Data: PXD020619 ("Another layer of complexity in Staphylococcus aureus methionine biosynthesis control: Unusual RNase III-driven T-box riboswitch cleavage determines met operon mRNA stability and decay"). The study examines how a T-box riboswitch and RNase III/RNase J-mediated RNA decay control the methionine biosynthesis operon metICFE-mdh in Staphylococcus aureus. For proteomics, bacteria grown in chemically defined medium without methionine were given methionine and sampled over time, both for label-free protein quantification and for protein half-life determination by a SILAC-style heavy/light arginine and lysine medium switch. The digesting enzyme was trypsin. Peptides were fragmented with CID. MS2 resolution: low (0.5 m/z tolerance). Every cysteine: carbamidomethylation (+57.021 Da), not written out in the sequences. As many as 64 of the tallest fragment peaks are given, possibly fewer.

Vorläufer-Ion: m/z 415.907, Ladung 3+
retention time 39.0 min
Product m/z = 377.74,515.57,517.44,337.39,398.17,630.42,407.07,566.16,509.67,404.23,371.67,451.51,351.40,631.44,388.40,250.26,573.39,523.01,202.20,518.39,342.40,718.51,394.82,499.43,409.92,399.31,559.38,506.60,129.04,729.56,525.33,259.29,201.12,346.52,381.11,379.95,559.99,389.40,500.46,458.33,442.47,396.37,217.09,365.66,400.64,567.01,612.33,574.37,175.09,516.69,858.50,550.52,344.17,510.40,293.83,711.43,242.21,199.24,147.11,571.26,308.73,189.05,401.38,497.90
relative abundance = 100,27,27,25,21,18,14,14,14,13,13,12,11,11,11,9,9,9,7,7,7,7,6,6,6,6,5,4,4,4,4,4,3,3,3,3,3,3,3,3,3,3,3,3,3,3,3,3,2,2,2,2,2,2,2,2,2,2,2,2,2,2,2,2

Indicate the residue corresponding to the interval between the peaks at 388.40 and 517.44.
A residue mass of 129.04, that of glutamate (E), matches the observed gap of 129.04.

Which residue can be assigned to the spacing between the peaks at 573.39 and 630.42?
The observed gap, 57.03, agrees with the residue mass of glycine (G), 57.02.

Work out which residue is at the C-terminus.
The residue is lysine (K).

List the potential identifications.
DTKIDGVEIKK, 99%

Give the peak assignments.
y(10) 3+ (377.74); y(9) 2+ (515.57); y(4) (517.44); y(6) 2+ (337.39); b(6) (630.42); y(10) 2+ (566.16); y(8) 2+ (451.51); y(3) (388.40); b(5) (573.39); y(4) M+1 (518.39); y(7) 2+ (394.82); y(4)-H2O (499.43); b(7) (729.56); y(3) M+1 (389.40); b(4) (458.33); b(2) (217.09); b(5) M+1 (574.37); b(8) (858.50); b(10) 2+ (550.52); y(1) (147.11)

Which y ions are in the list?
y1, y3, y4, y6, y7, y8, y9 and y10.